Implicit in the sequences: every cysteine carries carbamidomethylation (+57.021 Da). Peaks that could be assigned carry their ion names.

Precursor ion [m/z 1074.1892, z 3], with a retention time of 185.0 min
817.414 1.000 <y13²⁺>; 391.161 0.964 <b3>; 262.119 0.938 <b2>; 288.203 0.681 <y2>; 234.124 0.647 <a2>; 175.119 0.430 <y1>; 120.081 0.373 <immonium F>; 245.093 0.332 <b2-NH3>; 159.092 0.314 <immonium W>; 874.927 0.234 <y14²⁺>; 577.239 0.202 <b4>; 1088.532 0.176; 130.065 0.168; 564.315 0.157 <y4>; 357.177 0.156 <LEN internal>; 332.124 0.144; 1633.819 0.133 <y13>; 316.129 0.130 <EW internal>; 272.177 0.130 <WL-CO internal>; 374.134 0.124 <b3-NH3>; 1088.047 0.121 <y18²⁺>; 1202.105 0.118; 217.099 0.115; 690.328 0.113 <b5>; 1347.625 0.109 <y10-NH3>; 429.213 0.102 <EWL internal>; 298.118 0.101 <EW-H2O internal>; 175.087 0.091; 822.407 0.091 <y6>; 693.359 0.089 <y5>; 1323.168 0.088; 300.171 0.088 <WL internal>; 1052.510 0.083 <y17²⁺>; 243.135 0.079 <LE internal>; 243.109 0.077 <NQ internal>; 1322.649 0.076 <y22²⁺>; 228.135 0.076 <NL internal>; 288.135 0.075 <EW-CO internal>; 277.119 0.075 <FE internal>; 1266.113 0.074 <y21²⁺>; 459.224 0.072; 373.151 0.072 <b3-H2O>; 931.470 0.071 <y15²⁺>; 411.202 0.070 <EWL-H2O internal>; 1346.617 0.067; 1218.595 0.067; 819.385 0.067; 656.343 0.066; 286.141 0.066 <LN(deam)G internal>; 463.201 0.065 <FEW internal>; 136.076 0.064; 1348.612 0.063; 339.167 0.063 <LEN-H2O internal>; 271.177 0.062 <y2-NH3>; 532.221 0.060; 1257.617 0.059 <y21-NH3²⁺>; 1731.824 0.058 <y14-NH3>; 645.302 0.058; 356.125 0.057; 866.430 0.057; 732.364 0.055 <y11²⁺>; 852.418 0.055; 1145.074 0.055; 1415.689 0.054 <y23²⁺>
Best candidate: NFEWLENLANQLN(deam)GIVEEQREEFELR
How sure: 0.99
Modified residues: deamidation on N13
Elemental formula: C142H214N38O48
Protein's organism: Proteus mirabilis
Precursor neutral mass: 3219.546 Da
Stretches of unproven order: N1-F2, E6-L8, N10-Q11, G14-I15, V16-R20, F23-E24

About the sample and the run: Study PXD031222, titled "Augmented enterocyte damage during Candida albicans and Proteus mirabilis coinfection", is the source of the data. Organisms in this study: Candida albicans and Proteus mirabilis HI4320. The sample: strain: HI4320; medium: KBM cell culture medium; treatment: none (unconditioned medium); time: 5 h. The protein sample was treated with trypsin for digestion. Instrument for these spectra: Q Exactive HF.